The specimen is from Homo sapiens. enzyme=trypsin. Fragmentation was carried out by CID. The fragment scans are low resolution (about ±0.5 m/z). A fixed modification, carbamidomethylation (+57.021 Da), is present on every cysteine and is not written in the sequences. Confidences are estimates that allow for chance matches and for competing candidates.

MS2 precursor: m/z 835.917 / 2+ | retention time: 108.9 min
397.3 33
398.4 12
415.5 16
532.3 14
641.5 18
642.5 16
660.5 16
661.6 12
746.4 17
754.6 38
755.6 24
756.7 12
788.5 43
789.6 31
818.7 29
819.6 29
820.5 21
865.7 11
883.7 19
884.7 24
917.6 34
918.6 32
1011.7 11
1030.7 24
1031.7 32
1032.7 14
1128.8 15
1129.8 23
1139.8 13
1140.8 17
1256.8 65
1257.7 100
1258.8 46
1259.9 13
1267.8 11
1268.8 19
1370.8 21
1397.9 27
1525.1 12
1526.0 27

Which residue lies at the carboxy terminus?
Q = glutamine.

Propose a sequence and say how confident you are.
TLSLPELEQQQEQQ (almost certain)

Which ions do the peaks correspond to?
397.3 -> b4-H2O; 398.4 -> b4-H2O iso1; 415.5 -> b4; 641.5 -> b6; 660.5 -> y5; 754.6 -> b7; 755.6 -> b7 iso1; 788.5 -> y6; 865.7 -> b8-H2O; 883.7 -> b8; 917.6 -> y7; 1011.7 -> b9; 1030.7 -> y8; 1139.8 -> b10; 1256.8 -> y10; 1267.8 -> b11; 1525.1 -> b13

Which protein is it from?
Apolipoprotein A-IV (APOA4, P06727), residues 367 to 380.

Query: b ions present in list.
b4, b6, b7, b8, b9, b10, b11 and b13.